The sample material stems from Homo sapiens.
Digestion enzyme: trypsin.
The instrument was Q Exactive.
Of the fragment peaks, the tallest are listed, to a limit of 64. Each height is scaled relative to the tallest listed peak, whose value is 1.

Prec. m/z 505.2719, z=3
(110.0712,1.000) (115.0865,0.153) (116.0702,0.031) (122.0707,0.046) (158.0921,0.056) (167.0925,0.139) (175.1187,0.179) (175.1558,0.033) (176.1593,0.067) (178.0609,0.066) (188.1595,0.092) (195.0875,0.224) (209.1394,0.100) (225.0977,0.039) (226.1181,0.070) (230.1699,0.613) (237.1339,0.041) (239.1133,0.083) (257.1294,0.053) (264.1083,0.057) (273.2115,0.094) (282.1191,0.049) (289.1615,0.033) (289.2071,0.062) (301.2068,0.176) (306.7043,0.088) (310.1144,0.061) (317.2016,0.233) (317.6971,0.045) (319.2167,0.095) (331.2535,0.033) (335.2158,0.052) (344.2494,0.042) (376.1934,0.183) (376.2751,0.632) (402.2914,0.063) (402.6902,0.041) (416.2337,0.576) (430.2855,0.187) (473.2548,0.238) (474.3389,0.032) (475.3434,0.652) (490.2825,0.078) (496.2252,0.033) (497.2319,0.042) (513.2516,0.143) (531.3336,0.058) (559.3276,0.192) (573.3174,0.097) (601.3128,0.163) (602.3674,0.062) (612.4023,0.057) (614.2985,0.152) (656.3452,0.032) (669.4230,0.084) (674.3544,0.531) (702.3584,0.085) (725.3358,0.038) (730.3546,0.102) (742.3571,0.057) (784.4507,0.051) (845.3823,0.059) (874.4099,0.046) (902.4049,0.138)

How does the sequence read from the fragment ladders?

Precursor: m/z 505.2719; charge: 3+; neutral mass: 1512.794 Da.

The y series goes from the C-terminus, and its starting value is water plus a proton (19.018):
y1 376.2751: +357.2573 = K(+229.16)
y2 475.3434: +99.0683 = V
y3 612.4023: +137.0589 = H
y4 669.4230: +57.0207 = G
y5 784.4507: +115.0277 = maybe D
Final y -> MH+: 729.35 = an unassigned stretch

Take a proton (1.007) as the start and read the b series from the N-terminus:
b1 301.2068: +300.1995 = A with the terminal +229.16
b2 416.2337: +115.0269 = maybe D
b3 473.2548: +57.0211 = G
b4 601.3128: +128.0580 = Q
b5 730.3546: +129.0418 = E
b6 845.3823: +115.0277 = maybe D
b7 902.4049: +57.0226 = G
Interval from the last b ion to the full peptide (MH+ less H2O): 593.39 = an unassigned stretch

What the steps support is [+229.1629]-A[115.0269 Da]GQE[115.0277 Da]GHVK[+229.1629]; they leave the rest open.

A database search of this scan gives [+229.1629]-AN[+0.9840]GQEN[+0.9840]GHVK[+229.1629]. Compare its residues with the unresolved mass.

N[+0.9840] accounts for the 115.0269 gap (calc. 115.027).
N[+0.9840] accounts for the 115.0277 gap (calc. 115.027).
Its calculated mass is 1512.794 Da, and the precursor gives 1512.794.

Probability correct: 0.99
Marked peaks:
| m/z | ion |
|---|---|
| 110.0712 | imm. H |
| 167.0925 | internal GH-28 |
| 195.0875 | internal GH |
| 209.1394 | internal HV-28 |
| 230.1699 | intact tag |
| 237.1339 | internal HV |
| 273.2115 | a1 |
| 301.2068 | b1 |
| 306.7043 | y3^2+ |
| 310.1144 | internal N[+0.9840]GH |
| 335.2158 | y4^2+ |
| 376.2751 | y1 |
| 416.2337 | b2 |
| 473.2548 | b3 |
| 475.3434 | y2 |
| 573.3174 | a4 |
| 601.3128 | b4 |
| 612.4023 | y3 |
| 669.4230 | y4 |
| 702.3584 | a5 |
| 730.3546 | b5 |
| 784.4507 | y5 |
| 845.3823 | b6 |
| 874.4099 | a7 |
| 902.4049 | b7 |